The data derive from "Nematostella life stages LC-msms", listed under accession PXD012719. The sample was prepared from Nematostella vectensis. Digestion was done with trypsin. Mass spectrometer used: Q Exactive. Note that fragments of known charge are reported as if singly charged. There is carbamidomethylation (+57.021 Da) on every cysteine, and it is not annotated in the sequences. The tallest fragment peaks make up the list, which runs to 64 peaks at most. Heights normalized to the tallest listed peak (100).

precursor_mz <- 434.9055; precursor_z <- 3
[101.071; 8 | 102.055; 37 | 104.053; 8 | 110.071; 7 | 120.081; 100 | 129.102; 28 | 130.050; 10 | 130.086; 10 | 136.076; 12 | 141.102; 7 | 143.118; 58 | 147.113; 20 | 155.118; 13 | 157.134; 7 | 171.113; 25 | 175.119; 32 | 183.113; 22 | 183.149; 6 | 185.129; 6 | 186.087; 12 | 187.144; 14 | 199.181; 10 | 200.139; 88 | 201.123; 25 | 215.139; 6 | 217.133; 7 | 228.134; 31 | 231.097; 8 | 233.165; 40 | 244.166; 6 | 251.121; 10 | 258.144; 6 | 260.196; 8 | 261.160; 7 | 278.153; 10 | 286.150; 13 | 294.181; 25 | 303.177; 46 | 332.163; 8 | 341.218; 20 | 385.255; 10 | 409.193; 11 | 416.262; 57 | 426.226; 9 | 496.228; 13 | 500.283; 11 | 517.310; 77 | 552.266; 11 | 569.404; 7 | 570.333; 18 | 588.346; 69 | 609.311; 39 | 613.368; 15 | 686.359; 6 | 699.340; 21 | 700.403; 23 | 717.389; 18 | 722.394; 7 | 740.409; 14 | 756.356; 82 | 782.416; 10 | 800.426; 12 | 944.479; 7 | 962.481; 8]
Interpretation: NLLGSTEATLQR
Reliability: almost certain
Competing matches: none
PTMs: none; Bonds covered: 8 of 11; Protein's organism: Nematostella vectensis; Order not fixed by the main ion series: N1-L2, G4-T6
Fragment assignments: {"175.12": "y1", "303.18": "y2", "416.26": "y3", "517.31": "y4", "588.35": "y5", "717.39": "y6", "962.48": "y9", "228.13": "b2", "341.22": "b3", "286.15": "y2-NH3", "500.28": "y4-NH3", "570.33": "y5-H2O", "800.43": "y7-H2O", "944.48": "y9-H2O", "200.14": "a2", "258.14": "internal LGS", "101.07": "Imm-Q", "102.06": "Imm-E"}